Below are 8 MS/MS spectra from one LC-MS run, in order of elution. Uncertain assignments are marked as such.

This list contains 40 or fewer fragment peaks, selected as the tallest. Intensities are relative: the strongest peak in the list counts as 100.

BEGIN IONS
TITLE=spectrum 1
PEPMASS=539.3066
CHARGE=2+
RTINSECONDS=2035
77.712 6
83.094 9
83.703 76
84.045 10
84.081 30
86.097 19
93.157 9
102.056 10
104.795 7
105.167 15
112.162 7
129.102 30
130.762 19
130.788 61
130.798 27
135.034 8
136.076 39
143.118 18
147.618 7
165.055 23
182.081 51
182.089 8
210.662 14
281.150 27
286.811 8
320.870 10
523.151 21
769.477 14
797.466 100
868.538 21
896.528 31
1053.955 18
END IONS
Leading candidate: unknown

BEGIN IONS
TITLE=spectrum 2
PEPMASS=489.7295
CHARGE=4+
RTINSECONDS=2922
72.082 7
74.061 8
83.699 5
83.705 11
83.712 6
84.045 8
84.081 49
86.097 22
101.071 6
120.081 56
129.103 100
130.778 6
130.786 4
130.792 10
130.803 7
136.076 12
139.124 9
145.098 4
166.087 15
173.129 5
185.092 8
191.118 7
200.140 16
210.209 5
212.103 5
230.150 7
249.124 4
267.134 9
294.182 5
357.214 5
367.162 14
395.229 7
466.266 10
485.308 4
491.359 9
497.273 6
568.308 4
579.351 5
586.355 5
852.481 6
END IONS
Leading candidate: unknown

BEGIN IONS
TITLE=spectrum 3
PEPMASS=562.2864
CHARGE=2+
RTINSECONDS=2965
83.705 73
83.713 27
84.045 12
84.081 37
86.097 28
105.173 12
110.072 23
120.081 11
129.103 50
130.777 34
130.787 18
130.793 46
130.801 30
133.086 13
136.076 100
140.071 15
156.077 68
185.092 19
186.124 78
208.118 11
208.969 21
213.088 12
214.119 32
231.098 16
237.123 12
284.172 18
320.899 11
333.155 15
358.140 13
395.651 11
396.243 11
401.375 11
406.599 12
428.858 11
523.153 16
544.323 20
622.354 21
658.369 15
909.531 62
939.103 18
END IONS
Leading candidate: none found

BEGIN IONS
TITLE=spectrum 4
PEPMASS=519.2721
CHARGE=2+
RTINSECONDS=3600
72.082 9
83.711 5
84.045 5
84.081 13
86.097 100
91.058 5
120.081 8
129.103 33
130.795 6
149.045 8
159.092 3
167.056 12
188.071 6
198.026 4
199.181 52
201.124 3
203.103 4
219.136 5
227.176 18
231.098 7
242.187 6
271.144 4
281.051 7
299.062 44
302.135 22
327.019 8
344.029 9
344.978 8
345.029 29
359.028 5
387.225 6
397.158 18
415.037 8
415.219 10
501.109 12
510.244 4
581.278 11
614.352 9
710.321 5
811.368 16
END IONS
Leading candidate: none found

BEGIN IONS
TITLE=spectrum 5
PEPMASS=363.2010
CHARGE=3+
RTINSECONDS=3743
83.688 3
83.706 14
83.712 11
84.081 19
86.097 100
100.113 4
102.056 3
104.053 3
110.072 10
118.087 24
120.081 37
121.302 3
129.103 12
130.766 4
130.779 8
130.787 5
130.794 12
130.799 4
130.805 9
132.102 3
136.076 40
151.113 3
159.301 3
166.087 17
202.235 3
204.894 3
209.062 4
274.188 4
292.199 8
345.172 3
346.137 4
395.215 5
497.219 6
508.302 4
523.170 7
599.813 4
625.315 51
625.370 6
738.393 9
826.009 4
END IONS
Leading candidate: no confident match

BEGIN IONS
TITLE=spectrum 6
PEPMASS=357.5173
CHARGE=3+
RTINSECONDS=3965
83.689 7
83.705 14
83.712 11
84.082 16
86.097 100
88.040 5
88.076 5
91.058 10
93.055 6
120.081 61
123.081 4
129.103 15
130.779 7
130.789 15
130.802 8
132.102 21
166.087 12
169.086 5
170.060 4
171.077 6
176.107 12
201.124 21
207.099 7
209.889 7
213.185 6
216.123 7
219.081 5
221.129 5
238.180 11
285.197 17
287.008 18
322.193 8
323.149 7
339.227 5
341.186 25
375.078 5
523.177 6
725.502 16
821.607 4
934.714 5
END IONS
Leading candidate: no confident match

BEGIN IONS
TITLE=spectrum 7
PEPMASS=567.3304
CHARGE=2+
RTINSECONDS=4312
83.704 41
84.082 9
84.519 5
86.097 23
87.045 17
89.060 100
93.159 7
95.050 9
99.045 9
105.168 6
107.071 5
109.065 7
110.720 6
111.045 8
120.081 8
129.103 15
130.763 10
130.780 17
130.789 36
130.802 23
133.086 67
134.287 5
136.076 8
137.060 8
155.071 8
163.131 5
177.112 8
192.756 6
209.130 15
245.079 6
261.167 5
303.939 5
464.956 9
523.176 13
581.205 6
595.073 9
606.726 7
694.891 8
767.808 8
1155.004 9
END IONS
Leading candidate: none found

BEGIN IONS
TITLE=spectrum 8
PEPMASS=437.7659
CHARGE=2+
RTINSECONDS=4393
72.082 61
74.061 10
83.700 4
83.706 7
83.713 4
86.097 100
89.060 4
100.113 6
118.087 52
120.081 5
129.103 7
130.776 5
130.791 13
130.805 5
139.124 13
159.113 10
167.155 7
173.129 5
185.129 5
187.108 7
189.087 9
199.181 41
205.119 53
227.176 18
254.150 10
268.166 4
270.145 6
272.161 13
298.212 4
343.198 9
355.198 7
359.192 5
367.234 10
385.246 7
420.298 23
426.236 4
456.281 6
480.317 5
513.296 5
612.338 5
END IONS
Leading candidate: ILASLATSV
Match confidence: 0.85
Runners-up: nothing close
Modifications: none
Molecular formula: C39H71N9O13
Matched intensity: 73%
Protein: Gamma-tubulin complex component 2 (TUBGCP2, Q9BSJ2)
Taxon: Homo sapiens
Fragment assignments: V immonium at 72.08; T immonium at 74.06; L/I immonium at 86.10; y1 at 118.09; int. LA at 185.13; y2-H2O at 187.11; int. TS at 189.09; a2 at 199.18; y2 at 205.12; b2 at 227.18; int. LAS-H2O at 254.15; int. LAS at 272.16; b3 at 298.21; int. ASLA at 343.20; y4-H2O at 359.19; b4-H2O at 367.23; b4 at 385.25; b5-H2O at 480.32

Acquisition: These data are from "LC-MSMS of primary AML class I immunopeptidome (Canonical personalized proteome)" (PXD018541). Species sampled: Homo sapiens. The sample: material: leukemic blasts; clinical group: acute myeloid leukemia; extract: MHC class I peptides. The peptides were measured without protease digestion. Mass spectrometer: Q Exactive HF.